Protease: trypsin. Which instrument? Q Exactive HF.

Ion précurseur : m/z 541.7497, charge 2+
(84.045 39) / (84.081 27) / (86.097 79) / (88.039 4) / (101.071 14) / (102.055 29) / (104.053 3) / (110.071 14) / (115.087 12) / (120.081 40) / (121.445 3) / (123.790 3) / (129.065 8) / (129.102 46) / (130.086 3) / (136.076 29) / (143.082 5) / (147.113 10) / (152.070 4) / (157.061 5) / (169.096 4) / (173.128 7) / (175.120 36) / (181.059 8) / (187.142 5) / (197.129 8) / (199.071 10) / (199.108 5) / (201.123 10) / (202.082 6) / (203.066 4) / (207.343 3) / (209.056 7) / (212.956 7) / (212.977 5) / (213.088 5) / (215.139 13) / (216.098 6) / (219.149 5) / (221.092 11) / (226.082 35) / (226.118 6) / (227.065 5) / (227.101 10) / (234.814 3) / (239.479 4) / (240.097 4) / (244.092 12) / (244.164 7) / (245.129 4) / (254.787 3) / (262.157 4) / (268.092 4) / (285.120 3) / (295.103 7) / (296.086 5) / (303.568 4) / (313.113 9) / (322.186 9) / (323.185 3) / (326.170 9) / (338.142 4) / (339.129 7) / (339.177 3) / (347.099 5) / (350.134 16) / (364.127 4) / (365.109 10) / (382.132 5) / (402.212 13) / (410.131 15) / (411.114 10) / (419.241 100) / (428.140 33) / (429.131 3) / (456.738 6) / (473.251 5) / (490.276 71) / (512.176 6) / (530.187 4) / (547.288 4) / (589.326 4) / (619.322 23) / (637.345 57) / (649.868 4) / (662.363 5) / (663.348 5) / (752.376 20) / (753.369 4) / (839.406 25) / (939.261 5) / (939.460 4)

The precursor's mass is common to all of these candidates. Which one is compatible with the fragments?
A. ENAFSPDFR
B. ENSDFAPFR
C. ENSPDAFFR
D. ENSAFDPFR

It is B, ENSDFAPFR.

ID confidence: 99%
Peak annotations: 175.120 [y1+], 322.186 [y2+], 419.241 [y3+], 490.276 [y4+], 637.345 [y5+], 752.376 [y6+], 839.406 [y7+], 244.092 [b2+], 402.212 [y3-NH3+], 473.251 [y4-NH3+], 226.082 [b2-H2O+], 227.065 [b2-NH3+], 313.113 [b3-H2O+], 428.140 [b4-H2O+], 429.131 [b4-NH3+], 102.055 [a1+], 216.098 [a2+], 169.096 [internal AP], 202.082 [internal NS], 203.066 [internal SD], 245.129 [internal PF], 350.134 [internal SDF], 84.045 [imm. E-H2O], 88.039 [imm. D], 120.081 [imm. F]